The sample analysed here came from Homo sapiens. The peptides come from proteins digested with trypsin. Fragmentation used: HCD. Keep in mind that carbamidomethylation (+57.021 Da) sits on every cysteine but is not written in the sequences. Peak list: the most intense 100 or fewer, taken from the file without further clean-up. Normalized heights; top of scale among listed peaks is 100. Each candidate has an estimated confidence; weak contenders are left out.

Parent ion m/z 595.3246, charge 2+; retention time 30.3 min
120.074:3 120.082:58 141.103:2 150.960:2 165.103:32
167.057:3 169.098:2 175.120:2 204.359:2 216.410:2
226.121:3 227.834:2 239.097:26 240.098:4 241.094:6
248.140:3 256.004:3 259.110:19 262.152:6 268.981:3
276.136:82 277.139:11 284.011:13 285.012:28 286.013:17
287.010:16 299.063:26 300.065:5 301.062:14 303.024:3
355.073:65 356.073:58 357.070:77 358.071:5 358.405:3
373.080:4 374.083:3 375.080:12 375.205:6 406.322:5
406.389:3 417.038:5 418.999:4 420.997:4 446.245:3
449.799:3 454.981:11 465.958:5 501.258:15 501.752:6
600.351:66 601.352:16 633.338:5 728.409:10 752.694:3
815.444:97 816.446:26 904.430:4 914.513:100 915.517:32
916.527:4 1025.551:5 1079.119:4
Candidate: FQVSQPQISR
Match confidence: almost certain, 99%
Chemical formula: C52H84N16O16
Calculated mass: 1188.6251 Da
Bond coverage: 6 of 9
Order not fixed by the main ion series: F1-Q2, P6-I8
Ion assignments:
120.08,F immonium
175.12,y1
226.12,QP internal
248.14,a2
259.11,b2-NH3
262.15,y2
276.14,b2
277.14,b2 M+1
375.21,b3
600.35,y5
601.35,y5 M+1
728.41,y6
815.44,y7
816.45,y7 M+1
914.51,y8
915.52,y8 M+1
916.53,y8 M+2
1025.55,y9-NH3